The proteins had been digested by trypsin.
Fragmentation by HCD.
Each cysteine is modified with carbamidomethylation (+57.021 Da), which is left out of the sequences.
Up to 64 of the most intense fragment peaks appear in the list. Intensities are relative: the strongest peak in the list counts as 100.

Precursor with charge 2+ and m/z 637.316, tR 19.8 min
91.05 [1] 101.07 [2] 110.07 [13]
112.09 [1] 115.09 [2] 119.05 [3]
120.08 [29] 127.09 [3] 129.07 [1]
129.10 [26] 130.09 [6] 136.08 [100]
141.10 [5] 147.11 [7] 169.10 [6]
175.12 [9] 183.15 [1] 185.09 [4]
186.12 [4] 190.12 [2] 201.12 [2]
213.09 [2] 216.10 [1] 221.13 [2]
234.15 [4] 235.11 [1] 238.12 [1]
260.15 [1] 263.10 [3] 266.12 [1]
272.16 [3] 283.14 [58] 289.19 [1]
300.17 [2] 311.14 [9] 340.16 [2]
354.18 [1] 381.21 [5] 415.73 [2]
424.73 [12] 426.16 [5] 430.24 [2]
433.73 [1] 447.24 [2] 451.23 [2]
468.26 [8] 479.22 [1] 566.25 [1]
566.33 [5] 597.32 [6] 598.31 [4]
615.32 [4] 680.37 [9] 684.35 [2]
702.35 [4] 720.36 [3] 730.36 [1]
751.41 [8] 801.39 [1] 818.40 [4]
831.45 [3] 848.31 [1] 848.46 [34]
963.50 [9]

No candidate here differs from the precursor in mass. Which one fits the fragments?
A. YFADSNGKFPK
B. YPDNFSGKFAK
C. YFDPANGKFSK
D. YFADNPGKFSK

C: YFDPANGKFSK.

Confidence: confident
Marked peaks: 120.08 imm. F; 129.10 y(1)-H2O; 130.09 y(1)-NH3; 136.08 imm. Y; 141.10 internal PA-CO; 147.11 y(1); 169.10 internal PA; 185.09 internal DP-CO; 186.12 internal GK; 213.09 internal DP; 234.15 y(2); 235.11 internal FS; 263.10 internal FD; 283.14 a(2); 300.17 internal NGK; 311.14 b(2); 340.16 internal PANG; 381.21 y(3); 415.73 y(8)-H2O^2; 424.73 y(8)^2; 426.16 b(3); 447.24 internal NGKF; 468.26 internal PANGK; 566.33 y(5); 615.32 internal PANGKF; 680.37 y(6); 751.41 y(7); 831.45 y(8)-NH3; 848.46 y(8); 963.50 y(9)